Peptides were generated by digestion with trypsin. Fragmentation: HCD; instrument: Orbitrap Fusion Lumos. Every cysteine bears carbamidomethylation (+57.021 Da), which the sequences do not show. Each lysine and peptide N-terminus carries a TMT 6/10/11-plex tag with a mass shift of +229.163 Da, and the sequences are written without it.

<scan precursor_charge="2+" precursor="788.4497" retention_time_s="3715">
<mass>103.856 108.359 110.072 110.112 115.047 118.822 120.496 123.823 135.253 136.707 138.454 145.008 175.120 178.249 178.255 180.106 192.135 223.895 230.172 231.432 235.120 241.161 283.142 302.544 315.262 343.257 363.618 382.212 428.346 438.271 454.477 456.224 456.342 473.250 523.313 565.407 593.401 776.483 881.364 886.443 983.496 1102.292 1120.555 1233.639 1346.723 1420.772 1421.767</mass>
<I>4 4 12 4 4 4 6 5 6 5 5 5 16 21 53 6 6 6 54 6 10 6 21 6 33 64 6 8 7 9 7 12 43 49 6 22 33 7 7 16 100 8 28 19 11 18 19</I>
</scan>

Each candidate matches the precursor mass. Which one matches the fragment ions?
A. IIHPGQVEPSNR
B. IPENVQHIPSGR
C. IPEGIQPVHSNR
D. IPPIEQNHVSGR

It is A, IIHPGQVEPSNR. Tally of matched b and y ions: 10 for A, 3 for B, 3 for C and 3 for D.

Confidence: 99%
Marked peaks: y1 175.120, y4 473.250, y8 886.443, y9 983.496, y10 1120.555, y11 1233.639, b1 343.257, b2 456.342, b3 593.401, b6(2+) 438.271, y4-17 456.224, a1 315.262, a2 428.346, a3 565.407, int HP 235.120, int PGQ 283.142, int PGQV 382.212, Imm-H 110.072, cleaved tag 230.172